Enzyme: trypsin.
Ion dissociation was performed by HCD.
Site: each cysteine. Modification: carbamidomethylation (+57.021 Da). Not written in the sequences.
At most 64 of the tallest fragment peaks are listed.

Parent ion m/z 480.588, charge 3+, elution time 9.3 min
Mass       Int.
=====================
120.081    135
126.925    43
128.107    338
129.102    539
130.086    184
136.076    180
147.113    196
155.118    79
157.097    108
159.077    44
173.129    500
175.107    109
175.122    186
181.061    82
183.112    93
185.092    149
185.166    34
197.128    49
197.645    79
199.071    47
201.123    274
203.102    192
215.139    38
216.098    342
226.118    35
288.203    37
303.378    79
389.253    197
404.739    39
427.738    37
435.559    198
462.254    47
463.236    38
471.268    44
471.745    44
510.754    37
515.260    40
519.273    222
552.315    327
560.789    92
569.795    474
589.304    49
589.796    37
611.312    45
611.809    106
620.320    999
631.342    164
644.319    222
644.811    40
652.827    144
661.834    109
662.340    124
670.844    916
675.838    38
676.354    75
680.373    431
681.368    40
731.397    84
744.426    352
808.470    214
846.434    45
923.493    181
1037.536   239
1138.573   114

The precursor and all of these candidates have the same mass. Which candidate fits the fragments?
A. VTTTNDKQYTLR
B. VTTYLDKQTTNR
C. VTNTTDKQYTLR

Option A. Matched ions (b and y): 16 for A, 6 for B and 12 for C.

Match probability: 99%
Interpreted peaks:
- 175.122: y1
- 288.203: y2
- 389.253: y3
- 552.315: y4
- 680.373: y5
- 808.470: y6
- 404.739: y6^2
- 923.493: y7
- 462.254: y7^2
- 1037.536: y8
- 519.273: y8^2
- 1138.573: y9
- 569.795: y9^2
- 620.320: y10^2
- 670.844: y11^2
- 201.123: b2
- 510.754: y8-NH3^2
- 560.789: y9-H2O^2
- 611.312: y10-H2O^2
- 611.809: y10-NH3^2
- 661.834: y11-H2O^2
- 662.340: y11-NH3^2
- 183.112: b2-H2O
- 173.129: a2
- 175.107: internal TT-CO
- 185.092: internal TT-H2O
- 197.128: internal TL-H2O
- 203.102: internal TT
- 215.139: internal TL
- 216.098: internal TN
- 136.076: immonium Y